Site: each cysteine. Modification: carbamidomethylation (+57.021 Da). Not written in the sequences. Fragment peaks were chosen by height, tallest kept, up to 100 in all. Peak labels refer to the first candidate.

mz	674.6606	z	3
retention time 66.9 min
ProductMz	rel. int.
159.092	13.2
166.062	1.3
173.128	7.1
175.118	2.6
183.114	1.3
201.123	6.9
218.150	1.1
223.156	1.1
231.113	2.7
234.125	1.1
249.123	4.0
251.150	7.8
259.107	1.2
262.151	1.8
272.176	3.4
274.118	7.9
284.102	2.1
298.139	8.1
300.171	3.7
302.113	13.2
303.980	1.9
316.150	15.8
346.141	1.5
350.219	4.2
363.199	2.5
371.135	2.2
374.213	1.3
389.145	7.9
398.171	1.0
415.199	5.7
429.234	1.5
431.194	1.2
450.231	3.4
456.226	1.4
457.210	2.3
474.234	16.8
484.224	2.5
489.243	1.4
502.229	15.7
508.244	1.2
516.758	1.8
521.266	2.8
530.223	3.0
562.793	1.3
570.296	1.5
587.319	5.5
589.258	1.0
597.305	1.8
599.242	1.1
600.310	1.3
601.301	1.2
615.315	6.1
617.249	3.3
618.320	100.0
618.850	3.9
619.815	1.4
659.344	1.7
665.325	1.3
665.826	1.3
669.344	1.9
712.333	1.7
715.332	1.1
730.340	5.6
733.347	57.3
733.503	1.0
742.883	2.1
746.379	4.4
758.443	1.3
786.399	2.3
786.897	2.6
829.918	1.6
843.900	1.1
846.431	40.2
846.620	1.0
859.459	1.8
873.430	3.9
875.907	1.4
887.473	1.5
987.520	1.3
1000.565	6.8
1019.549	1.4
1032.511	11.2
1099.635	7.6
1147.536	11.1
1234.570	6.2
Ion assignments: {"175.118": "y1 +R", "374.213": "y3 +QA", "489.243": "y4 +D", "659.344": "y6 +GI", "746.379": "y7 +S", "859.459": "y8 +L", "987.520": "y9 +Q", "562.793": "y10^2 +H", "619.815": "y11^2 +N", "669.344": "y12^2 +V", "742.883": "y13^2 +F", "786.399": "y14^2 +S", "829.918": "y15^2 +S", "873.430": "y16^2 +S", "259.107": "b2-H2O", "346.141": "b3-H2O", "249.123": "a2", "786.897": "y14^2 13C"}
Best match: EFSSSFVNHQLSGIDQAR
Assignment confidence: high, 90%
Modified residues: none; Elemental formula: C87H132N26O30; Calculated monoisotopic mass: 2020.9603 Da; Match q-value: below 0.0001; Residues the ladder does not order: E1-F2, G13-I14, Q16-A17
Likely interfering peptide: LHVLEAQDLIAK (2+), giving y2 218.150, b2 251.150, b3 350.219, y7 758.443, y9 1000.565, b9 1019.549, y10 1099.635

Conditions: Taxonomy: Bos taurus. Recorded for this sample: material: hypothalamic arcuate nucleus. Protease used: trypsin. Acquisition: HCD on Q Exactive HF.